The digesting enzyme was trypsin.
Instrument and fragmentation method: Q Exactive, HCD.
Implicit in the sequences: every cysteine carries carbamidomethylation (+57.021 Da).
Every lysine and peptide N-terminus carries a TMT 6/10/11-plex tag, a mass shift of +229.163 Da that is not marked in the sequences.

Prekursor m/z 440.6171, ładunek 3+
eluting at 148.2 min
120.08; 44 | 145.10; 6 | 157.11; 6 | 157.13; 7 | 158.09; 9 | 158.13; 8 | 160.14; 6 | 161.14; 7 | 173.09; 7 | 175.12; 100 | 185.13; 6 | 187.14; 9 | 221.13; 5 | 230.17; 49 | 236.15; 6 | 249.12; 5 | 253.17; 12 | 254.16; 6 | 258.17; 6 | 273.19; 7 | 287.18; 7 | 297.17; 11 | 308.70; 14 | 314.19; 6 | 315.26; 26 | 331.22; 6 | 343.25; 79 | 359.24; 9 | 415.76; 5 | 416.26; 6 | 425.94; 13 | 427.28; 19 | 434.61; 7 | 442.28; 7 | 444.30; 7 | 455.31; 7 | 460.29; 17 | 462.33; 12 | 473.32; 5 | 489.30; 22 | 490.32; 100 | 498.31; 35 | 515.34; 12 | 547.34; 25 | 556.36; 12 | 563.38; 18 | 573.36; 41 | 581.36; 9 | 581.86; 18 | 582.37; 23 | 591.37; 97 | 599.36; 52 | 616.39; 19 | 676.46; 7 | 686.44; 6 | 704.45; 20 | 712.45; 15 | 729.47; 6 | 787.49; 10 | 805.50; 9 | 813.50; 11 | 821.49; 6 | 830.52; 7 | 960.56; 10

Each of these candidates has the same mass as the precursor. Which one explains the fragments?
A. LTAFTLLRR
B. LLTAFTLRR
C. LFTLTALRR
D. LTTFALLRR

Candidate C.

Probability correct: 99%
Assignments:
- 490.32: b2
- 175.12: y1
- 591.37: b3
- 343.25: b1
- 599.36: y5-NH3
- 230.17: cleaved tag
- 120.08: Imm-F
- 573.36: b8++
- 498.31: y4-NH3
- 315.26: a1
- 489.30: y8++
- 704.45: b4
- 427.28: y3-NH3
- 616.39: y5
- 563.38: a3
- 712.45: y6-NH3
- 308.70: y5++
- 462.33: a2
- 515.34: y4
- 813.50: y7-NH3
- 787.49: b5-H2O
- 960.56: y8-NH3
- 158.09: y1-NH3
- 805.50: b5
- 676.46: a4
- 442.28: internal TALR
- 434.61: precursor-H2O+++
- 173.09: internal TA
- 157.13: internal AL-CO
- 830.52: y7
- 444.30: y3
- 729.47: y6
- 314.19: y2-NH3
- 145.10: internal TA-CO
- 157.11: y1-H2O
- 258.17: y4++
- 331.22: y2
- 686.44: b4-H2O
- 185.13: internal AL
- 221.13: internal FT-CO
- 415.76: y7++
- 249.12: internal FT